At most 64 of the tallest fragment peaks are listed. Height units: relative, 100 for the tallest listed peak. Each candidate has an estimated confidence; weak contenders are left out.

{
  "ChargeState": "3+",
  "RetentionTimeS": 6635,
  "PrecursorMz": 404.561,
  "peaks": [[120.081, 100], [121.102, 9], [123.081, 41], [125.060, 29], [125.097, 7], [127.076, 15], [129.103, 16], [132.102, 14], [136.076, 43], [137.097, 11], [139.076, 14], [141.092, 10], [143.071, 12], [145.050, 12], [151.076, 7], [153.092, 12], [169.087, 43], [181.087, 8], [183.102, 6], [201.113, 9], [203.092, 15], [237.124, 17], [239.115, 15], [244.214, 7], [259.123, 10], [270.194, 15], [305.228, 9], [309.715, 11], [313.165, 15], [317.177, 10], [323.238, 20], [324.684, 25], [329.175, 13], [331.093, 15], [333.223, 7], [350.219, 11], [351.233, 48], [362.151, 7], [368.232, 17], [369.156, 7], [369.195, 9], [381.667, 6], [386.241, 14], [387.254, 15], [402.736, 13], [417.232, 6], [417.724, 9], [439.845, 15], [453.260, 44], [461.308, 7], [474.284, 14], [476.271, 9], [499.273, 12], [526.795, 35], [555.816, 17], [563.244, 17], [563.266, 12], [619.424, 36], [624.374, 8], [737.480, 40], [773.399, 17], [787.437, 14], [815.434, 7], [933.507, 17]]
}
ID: TYARRWVFL, 99%
PTMs: none; Formula: C59H86N16O12; Calculated mass: 1210.6611 Da; Matched intensity: 23%; Species: Homo sapiens
Peak annotations: 120.081 is immonium F, 132.102 is y1+, 136.076 is immonium Y, 237.124 is a2+, 324.684 is b5++, 417.724 is b6++, 474.284 is y7++, 555.816 is y8++, 933.507 is b7+

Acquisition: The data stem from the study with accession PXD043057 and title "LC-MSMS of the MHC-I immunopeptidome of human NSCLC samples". In terms of species, the sample is from Homo sapiens. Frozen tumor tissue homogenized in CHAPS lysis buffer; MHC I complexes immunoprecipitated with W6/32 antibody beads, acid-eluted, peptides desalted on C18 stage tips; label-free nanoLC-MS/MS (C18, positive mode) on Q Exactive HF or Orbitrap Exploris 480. The peptides were analyzed without enzymatic digestion.